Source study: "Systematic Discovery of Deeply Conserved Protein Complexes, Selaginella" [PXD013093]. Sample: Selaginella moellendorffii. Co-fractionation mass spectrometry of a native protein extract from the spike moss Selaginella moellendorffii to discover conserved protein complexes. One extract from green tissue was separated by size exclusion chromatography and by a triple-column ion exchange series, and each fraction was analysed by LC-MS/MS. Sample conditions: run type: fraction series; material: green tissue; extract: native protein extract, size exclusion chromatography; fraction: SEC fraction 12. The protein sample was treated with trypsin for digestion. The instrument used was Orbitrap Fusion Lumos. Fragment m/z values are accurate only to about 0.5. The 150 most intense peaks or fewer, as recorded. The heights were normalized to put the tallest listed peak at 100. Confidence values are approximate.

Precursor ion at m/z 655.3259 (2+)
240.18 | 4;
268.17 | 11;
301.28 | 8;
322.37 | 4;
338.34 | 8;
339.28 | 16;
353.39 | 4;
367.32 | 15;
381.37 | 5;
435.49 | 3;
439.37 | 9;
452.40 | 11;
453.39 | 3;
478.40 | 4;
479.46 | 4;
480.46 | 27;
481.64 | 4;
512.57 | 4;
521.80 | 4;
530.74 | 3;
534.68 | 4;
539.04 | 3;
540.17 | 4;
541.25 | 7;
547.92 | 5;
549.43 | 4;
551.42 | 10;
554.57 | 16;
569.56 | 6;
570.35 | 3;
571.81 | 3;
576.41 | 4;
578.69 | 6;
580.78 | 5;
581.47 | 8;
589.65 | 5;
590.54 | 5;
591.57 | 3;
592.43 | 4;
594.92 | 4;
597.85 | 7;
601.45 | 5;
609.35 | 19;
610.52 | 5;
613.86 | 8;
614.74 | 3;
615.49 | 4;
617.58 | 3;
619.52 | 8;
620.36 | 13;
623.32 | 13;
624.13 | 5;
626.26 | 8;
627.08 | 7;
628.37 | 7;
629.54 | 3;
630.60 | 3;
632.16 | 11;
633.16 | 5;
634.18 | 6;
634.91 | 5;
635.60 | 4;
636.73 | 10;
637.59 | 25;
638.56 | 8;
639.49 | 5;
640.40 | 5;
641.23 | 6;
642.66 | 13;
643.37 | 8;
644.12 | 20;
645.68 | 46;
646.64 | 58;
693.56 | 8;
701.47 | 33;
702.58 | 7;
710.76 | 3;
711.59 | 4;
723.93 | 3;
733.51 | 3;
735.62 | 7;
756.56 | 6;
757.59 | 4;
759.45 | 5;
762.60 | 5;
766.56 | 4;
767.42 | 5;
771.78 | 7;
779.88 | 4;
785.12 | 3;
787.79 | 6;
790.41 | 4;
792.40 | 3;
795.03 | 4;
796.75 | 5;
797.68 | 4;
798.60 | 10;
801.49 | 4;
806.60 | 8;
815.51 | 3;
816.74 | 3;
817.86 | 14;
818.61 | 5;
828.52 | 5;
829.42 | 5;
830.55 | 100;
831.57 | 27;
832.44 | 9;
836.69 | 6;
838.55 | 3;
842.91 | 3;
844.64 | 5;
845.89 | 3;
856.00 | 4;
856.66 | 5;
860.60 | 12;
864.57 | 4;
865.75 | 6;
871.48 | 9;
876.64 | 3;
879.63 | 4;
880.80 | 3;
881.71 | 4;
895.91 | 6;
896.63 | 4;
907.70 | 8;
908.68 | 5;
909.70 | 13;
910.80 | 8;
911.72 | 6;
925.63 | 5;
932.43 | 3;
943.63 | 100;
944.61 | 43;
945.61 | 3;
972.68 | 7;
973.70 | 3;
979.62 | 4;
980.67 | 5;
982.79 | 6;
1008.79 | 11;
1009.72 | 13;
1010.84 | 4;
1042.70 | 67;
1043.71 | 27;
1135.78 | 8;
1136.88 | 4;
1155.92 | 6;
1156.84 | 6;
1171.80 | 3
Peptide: GPIVLEM[+15.9949]DTYR
Estimated confidence: 99%
Modifications: oxidation on M7; Chemical formula: C57H92N14O19S; Precursor mass error: -0.9 ppm; Matched intensity: 45%; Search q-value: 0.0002; Species: Selaginella moellendorffii
Peak assignments:
268.17 → b3
338.34 → y2
339.28 → a4
367.32 → b4
439.37 → y3
480.46 → b5
481.64 → b5 iso1
554.57 → y4
609.35 → b6
610.52 → b6 iso1
646.64 → p-18(2+)
701.47 → y5
702.58 → y5 iso1
756.56 → b7
757.59 → b7 iso1
830.55 → y6
831.57 → y6 iso1
871.48 → b8
943.63 → y7
944.61 → y7 iso1
972.68 → b9
973.70 → b9 iso1
1042.70 → y8
1043.71 → y8 iso1
1135.78 → b10
1136.88 → b10 iso1